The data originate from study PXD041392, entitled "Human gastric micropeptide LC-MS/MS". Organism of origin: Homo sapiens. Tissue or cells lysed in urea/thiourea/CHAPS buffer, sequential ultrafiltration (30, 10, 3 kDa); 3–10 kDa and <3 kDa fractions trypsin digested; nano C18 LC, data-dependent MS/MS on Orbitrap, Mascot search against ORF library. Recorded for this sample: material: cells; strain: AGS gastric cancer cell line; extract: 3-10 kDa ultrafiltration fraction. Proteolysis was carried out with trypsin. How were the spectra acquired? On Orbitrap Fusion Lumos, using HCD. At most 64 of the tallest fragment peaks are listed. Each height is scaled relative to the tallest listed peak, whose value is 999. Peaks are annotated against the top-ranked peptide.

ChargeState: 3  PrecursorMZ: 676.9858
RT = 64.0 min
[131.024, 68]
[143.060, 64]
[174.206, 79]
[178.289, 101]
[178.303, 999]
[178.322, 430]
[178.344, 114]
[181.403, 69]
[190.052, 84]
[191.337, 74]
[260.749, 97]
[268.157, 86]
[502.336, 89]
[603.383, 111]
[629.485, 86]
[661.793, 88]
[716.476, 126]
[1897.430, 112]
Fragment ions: 502.336 [y4+]; 603.383 [y5+ +T]; 716.476 [y6+ +L]; 190.052 [b1+ +[+42.0106]-M[+15.9949]]
Proposed peptides:
* [+42.0106]-M[+15.9949]DNYADLSDTELTTLLR	90%
Molecular formula: C85H137N21O34S
Theoretical neutral mass: 2027.9358 Da
Precursor error: -0.1 ppm
Intensity explained: 14%
Source protein: Emerin (EMD, P50402)
Residues: 1-17
Protein's organism: Homo sapiens